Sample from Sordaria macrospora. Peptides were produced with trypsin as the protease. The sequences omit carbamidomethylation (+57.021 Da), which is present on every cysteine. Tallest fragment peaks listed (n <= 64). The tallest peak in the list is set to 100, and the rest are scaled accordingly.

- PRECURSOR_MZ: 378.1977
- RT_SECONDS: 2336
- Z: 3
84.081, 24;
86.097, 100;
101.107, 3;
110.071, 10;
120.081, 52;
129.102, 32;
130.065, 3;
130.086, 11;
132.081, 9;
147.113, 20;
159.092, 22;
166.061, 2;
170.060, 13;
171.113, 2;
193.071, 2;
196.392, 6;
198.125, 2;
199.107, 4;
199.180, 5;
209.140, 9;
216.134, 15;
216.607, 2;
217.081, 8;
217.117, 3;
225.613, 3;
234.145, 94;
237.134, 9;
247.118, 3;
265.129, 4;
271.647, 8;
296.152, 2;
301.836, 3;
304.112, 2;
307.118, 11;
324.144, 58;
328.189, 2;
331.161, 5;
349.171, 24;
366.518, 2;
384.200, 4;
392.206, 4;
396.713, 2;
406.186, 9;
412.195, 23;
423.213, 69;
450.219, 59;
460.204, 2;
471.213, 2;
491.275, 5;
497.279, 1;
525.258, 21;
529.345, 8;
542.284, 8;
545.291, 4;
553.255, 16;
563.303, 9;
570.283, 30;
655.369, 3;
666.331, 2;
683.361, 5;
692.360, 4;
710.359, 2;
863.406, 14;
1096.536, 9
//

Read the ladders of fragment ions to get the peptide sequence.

Precursor neutral mass is 1131.571 Da (m/z 378.1977, charge state 3+).

Starting from water plus a proton (19.018), the y series reads from the C-terminus:
y1 147.113: +128.095 = K
y2 234.145: +87.032 = S
y3 349.171: +115.026 = D
y4 450.219: +101.048 = T
y5 563.303: +113.084 = L/I
Last y -> MH+ (whole peptide): 569.28 = a gap of unknown composition

b series, read from the N-terminus, beginning at a proton (1.007):
b2 324.144: +323.137 = possibly H + W
b3 423.213: +99.069 = V
b4 570.283: +147.070 = F
b5 683.361: +113.078 = L/I

Result: [323.137]VFLTDSK, incomplete where a mass is shown. Mass does not tell L from I, so L stands for either.

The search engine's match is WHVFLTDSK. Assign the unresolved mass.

- WH: calculated 323.138, observed 323.137
Its calculated mass is 1131.571 Da, and the precursor gives 1131.571.

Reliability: 99%
Assignments:
- y1, 147.113
- y2, 234.145
- y3, 349.171
- y4, 450.219
- y4 2+, 225.613
- y5, 563.303
- b2, 324.144
- b3, 423.213
- b4, 570.283
- b5, 683.361
- y1-H2O, 129.102
- y1-NH3, 130.086
- y2-H2O, 216.134
- y2-NH3, 217.117
- y3-H2O, 331.161
- y4-H2O 2+, 216.607
- y5-H2O, 545.291
- y6-H2O, 692.360
- y7-NH3 2+, 396.713
- a2, 296.152
- a4, 542.284
- a5, 655.369
- HV-CO internal, 209.140
- TD internal, 217.081
- HV internal, 237.134
- TDS internal, 304.112
- HVF internal, 384.200
- imm. K-NH3, 84.081
- imm. L/I, 86.097
- imm. K, 101.107
- imm. H, 110.071
- imm. F, 120.081
- imm. W, 159.092